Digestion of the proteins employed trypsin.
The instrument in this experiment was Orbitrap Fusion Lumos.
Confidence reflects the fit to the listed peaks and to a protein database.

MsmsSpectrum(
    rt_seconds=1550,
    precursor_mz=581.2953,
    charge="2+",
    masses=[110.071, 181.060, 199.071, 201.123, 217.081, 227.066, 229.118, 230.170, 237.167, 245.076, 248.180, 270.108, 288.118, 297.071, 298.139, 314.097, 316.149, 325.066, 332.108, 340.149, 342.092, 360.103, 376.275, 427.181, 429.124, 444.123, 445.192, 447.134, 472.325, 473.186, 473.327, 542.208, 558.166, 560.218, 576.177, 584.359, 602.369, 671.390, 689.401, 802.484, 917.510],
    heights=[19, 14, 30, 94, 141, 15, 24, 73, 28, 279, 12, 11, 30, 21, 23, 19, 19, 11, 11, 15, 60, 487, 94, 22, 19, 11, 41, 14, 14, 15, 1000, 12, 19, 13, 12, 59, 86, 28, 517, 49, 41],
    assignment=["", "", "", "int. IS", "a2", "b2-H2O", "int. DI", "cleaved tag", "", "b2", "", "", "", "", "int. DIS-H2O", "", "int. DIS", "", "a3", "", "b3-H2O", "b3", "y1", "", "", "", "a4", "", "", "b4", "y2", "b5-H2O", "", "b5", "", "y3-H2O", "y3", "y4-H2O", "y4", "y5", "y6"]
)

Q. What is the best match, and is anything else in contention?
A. DEDISEPK[TMT6plex] (99%)